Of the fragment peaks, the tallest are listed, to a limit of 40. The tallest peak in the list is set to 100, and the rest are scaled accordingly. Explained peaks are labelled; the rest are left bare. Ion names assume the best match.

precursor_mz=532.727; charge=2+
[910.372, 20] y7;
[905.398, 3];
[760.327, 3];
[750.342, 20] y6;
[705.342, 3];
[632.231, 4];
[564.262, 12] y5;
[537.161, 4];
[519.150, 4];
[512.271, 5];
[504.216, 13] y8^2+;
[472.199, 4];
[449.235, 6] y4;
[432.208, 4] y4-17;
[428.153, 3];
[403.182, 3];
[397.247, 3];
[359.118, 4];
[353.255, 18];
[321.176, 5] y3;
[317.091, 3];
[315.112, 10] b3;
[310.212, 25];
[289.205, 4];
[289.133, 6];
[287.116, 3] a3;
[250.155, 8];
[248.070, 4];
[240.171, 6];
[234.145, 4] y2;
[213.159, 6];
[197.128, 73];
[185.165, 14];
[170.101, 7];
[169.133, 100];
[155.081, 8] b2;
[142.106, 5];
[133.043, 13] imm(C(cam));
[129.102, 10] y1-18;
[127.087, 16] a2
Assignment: GPC[Carbamidomethyl]WDQSSK
Probability: 99%
Molecular formula: C44H65N13O16S
Calculated mass: 1063.4393 Da
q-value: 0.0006
Observed mass: 1063.439 Da
Order taken from the database: S8-K9

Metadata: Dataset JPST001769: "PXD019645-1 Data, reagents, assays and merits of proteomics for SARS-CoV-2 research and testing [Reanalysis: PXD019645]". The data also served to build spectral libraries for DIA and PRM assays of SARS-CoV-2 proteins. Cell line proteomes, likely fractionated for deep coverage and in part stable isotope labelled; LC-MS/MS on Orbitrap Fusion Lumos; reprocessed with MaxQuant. Digestion: trypsin. Instrument: Orbitrap Fusion Lumos.